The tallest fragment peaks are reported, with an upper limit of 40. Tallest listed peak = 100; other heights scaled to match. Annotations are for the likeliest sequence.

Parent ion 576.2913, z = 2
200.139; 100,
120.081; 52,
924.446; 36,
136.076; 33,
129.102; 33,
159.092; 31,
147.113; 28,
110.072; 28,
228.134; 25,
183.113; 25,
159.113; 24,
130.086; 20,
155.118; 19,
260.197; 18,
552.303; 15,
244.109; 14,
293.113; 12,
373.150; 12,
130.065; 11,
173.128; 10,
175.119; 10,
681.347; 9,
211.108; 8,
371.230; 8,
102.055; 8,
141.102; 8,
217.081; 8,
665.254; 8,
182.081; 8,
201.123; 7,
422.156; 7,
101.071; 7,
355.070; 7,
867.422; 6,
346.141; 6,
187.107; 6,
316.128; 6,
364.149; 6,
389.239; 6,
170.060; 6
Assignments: 200.139 -> a2 | 924.446 -> y7 | 136.076 -> Y immonium | 129.102 -> y1-18 | 159.092 -> W immonium | 147.113 -> y1 | 228.134 -> b2 | 130.086 -> y1-17 | 260.197 -> y2 | 552.303 -> y4 | 244.109 -> int. GW | 293.113 -> int. EY | 373.150 -> int. GWE | 681.347 -> y5 | 211.108 -> b2-17 | 371.230 -> y3-18 | 102.055 -> E immonium | 422.156 -> int. EYE | 867.422 -> y6 | 316.128 -> int. WE | 389.239 -> y3
Best match: NLGWEYEIK
How sure: confident
Mods: none
Elemental formula: C54H78N12O16
Precursor error: +1.9 ppm
Bonds covered: 7 of 8
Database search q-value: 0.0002
Species: Drosophila melanogaster
Observed mass: 1150.568 Da

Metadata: This one is from Drosophila melanogaster. Digestion enzyme: trypsin. Recorded with HCD fragmentation (instrument: Q Exactive).